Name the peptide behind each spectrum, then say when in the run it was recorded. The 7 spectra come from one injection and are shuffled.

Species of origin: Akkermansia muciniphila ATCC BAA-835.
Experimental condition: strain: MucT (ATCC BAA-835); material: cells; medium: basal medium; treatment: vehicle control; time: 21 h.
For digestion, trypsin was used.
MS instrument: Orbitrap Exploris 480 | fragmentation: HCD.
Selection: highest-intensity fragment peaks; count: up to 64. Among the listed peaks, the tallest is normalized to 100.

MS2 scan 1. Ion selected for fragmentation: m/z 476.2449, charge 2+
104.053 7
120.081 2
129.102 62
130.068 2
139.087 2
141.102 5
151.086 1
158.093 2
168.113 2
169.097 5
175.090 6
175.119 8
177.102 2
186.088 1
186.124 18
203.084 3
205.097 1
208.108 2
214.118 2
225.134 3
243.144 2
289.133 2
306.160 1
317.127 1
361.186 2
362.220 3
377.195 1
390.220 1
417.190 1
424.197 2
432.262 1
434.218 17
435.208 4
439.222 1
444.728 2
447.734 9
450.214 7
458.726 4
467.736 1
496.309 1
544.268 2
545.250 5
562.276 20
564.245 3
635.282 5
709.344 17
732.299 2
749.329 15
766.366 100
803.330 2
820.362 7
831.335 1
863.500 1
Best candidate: GKGFQGAMR, probability 0.99
Fragment ions: 766.37: y7; 562.28: y5; 186.12: b2; 709.34: y6; 434.22: y4; 447.73: y8(2+); 175.12: y1; 104.05: imm. M; 169.10: b2-NH3; 545.25: y5-NH3; 225.13: b3-H2O; 243.14: b3; 177.10: internal GF-CO; 158.09: y1-NH3; 120.08: imm. F; 289.13: y2-NH3; 168.11: b2-H2O; 439.22: y8-NH3(2+); 377.20: y3; 306.16: y2; 417.19: y4-NH3; 467.74: p-NH3(2+); 186.09: internal QG; 205.10: internal GF
Apparently also in the isolation window: MANAEMER, 2+, precursor 476.21. Ions: 203.08: b2; 317.13: b3; 564.25: y4; 635.28: y5; 749.33: y6; 820.36: y7
RT: 9.9 min

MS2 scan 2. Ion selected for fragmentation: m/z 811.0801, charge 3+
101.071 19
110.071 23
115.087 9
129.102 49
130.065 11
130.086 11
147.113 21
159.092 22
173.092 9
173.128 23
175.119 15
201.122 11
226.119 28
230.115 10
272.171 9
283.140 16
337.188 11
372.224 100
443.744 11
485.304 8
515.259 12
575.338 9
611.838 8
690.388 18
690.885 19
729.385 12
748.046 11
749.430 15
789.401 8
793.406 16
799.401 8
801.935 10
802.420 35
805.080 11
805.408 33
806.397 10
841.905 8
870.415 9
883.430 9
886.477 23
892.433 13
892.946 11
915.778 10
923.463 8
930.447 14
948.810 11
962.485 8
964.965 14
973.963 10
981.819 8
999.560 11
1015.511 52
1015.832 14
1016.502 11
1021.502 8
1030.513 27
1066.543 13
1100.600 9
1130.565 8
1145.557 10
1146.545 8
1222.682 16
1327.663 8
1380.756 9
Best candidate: ATQTGKDLDSQWTIHTYIPQK, probability 0.99
Fragment ions: 372.22: y3; 1015.51: y17(2+); 129.10: y1-H2O; 805.41: p-NH3(3+); 226.12: internal PQ; 1030.51: b18(2+); 886.48: y7; 110.07: imm. H; 159.09: imm. W; 147.11: y1; 101.07: imm. Q; 283.14: b3-H2O; 749.43: y6; 930.45: b9; 964.97: b17-H2O(2+); 892.43: b16(2+); 515.26: internal IHTY; 805.08: p-H2O(3+); 999.56: y8; 130.09: y1-NH3; 443.74: y7(2+); 1145.56: b11; 973.96: b17(2+); 230.12: internal TQ; 1100.60: y9; 883.43: b16-H2O(2+); 173.09: b2; 1021.50: b18-H2O(2+); 841.91: b15(2+); 485.30: y4
RT: 27.2 min

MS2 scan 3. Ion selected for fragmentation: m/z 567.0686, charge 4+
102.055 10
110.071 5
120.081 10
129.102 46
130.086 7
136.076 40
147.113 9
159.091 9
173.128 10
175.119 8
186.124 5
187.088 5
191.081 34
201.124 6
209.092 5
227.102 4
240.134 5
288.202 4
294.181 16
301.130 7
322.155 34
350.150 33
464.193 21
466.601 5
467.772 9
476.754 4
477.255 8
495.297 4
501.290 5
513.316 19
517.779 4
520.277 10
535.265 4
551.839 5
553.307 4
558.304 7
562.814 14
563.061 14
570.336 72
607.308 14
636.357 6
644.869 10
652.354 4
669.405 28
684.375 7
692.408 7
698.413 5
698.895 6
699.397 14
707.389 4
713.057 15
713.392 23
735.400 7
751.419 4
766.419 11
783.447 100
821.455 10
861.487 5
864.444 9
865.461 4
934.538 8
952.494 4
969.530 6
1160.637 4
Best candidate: KSIERLVYLEGIEKSPEFK, probability 0.99
Fragment ions: 129.10: y1-H2O; 136.08: imm. Y; 713.39: y18(3+) isotope; 294.18: y2; 713.06: y18(3+); 607.31: y5; 562.81: p-NH3(4+); 563.06: p-NH3(4+) isotope; 102.06: imm. E; 120.08: imm. F; 821.46: b14-NH3(2+); 520.28: y4; 644.87: b11(2+); 864.44: y7; 147.11: y1; 735.40: y6; 130.09: y1-NH3; 692.41: b12-H2O(2+); 636.36: b11-NH3(2+); 551.84: b9(2+); 495.30: b8(2+); 517.78: y9(2+)
Apparently also in the isolation window: YWNVGPQLR, 2+, precursor 566.80. Ions: 175.12: y1; 288.20: y2; 350.15: b2; 464.19: b3; 513.32: y4; 570.34: y5; 669.41: y6; 783.45: y7; 969.53: y8
RT: 28.5 min

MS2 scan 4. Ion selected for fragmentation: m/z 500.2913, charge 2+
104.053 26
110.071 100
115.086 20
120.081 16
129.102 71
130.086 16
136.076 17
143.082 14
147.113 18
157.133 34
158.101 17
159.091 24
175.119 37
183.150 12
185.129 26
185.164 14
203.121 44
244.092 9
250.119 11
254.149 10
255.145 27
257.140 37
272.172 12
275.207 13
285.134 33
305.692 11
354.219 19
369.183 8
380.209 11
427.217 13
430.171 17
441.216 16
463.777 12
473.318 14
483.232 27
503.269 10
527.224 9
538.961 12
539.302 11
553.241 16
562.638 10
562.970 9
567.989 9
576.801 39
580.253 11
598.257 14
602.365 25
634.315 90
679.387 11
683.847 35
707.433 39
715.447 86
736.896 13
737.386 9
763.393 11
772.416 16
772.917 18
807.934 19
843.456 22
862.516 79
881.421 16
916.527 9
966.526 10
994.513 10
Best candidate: HFLSNILR, probability 0.95
Fragment ions: 110.07: imm. H; 715.45: y6; 862.52: y7; 175.12: y1; 257.14: a2; 285.13: b2; 602.37: y5; 120.08: imm. F; 380.21: b3-H2O
RT: 27.1 min

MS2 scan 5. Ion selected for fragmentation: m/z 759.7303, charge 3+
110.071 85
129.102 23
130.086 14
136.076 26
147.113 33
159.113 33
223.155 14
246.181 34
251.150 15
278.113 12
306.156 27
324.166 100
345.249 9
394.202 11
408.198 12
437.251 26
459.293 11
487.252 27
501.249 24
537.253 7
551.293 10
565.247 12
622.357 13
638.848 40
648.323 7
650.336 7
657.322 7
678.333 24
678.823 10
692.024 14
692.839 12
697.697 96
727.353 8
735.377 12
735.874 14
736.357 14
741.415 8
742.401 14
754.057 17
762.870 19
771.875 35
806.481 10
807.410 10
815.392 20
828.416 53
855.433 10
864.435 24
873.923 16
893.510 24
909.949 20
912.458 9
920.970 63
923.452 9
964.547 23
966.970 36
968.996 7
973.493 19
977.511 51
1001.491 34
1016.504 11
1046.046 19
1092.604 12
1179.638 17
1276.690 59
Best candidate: SVHINQQGHPSQASALYNVVK, probability 0.99
Fragment ions: 324.17: b3; 697.70: y19(3+); 110.07: imm. H; 920.97: y17(2+); 1276.69: y12; 828.42: b16(2+); 977.51: y18(2+); 638.85: y12(2+); 966.97: b18(2+); 771.88: b15(2+); 1001.49: b9; 246.18: y2; 147.11: y1; 159.11: a2; 306.16: b3-H2O; 437.25: b4; 136.08: imm. Y; 893.51: y8; 864.44: b8; 501.25: b9(2+); 129.10: y1-H2O; 964.55: y9; 909.95: b17(2+); 973.49: a9; 1046.05: y19(2+); 762.87: b15-H2O(2+); 1179.64: y11; 754.06: p-NH3(3+); 251.15: internal HI; 223.16: internal HI-CO; 736.36: b14(2+); 130.09: y1-NH3; 622.36: y5; 278.11: internal YN; 1092.60: y10; 692.84: b13(2+); 1016.50: b19(2+); 459.29: y4; 855.43: y16-NH3(2+); 807.41: b7; 806.48: y7; 551.29: b5; 912.46: y17-NH3(2+); 345.25: y3; 727.35: b14-H2O(2+); 657.32: b12(2+); 648.32: b12-H2O(2+); 969.00: y18-NH3(2+)
RT: 21.6 min

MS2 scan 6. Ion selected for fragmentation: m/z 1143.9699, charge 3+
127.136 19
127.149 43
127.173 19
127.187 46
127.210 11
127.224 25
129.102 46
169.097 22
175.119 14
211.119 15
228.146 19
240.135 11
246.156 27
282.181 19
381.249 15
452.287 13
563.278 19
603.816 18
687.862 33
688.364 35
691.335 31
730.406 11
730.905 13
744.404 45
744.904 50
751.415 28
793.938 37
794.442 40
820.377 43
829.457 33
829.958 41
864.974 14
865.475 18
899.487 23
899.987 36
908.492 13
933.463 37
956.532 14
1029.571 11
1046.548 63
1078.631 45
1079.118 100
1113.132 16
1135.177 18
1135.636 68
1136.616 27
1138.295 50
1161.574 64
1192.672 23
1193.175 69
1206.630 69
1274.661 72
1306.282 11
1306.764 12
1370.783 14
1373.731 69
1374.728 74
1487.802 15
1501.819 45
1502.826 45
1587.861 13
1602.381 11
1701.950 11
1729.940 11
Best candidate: ARPYLFSNSVAPAIVAASIKVLDLLEQSTEAR, probability 0.99
Fragment ions: 1374.73: b13; 1274.66: y11; 1373.73: y12; 1206.63: b11; 1161.57: y10; 1046.55: y9; 1138.30: p-NH3(3+); 744.90: b14(2+) isotope; 1502.83: y13 isotope; 744.40: b14(2+); 1501.82: y13; 820.38: y7; 829.96: b16(2+) isotope; 794.44: b15(2+) isotope; 933.46: y8; 793.94: b15(2+); 899.99: b18-NH3(2+); 688.36: b13(2+) isotope; 687.86: b13(2+); 829.46: b16(2+); 691.34: y6; 751.42: y13(2+); 246.16: y2; 899.49: b18-H2O(2+); 1192.67: b23(2+); 169.10: internal AP; 563.28: y5; 228.15: b2; 282.18: internal PAI; 603.82: b11(2+); 865.48: b17(2+) isotope; 211.12: b2-NH3; 1487.80: b14; 381.25: internal PAIV; 175.12: y1; 864.97: b17(2+); 452.29: internal PAIVA; 908.49: b18(2+); 1701.95: y15; 240.14: internal APA; 730.41: b6-H2O
RT: 56.5 min

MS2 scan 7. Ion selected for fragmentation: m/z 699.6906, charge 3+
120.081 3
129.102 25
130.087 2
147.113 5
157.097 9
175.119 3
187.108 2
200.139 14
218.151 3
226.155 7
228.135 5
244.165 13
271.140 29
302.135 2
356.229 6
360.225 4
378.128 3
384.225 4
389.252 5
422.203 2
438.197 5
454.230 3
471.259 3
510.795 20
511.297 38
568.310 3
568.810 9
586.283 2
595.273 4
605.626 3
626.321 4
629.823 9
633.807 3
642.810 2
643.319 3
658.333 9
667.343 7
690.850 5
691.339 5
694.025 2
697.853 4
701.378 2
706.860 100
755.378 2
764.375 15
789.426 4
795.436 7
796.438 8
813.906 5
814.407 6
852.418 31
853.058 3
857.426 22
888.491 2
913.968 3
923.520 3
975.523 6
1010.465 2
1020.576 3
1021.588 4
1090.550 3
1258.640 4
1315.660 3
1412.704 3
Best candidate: GVNISVDPGPADSVSARDAAAK, probability 0.99
Fragment ions: 706.86: y15(2+); 271.14: b3; 129.10: a2; 857.43: y18(2+); 764.38: y16(2+); 200.14: y2-H2O; 629.82: y13(2+); 157.10: b2; 658.33: y14(2+); 667.34: b7-H2O; 975.52: y10; 356.23: a4; 814.41: y17(2+) isotope; 438.20: internal PGPAD; 228.14: internal NI; 813.91: y17(2+); 147.11: y1; 697.85: y15-H2O(2+); 1258.64: y13; 384.23: b4; 360.23: y4; 789.43: y8; 471.26: b5; 1090.55: y11; 913.97: y19(2+); 1315.66: y14; 218.15: y2; 1412.70: y15; 454.23: b5-NH3; 302.14: internal SVD; 888.49: y9; 187.11: internal SV; 130.09: y1-NH3
RT: 21.6 min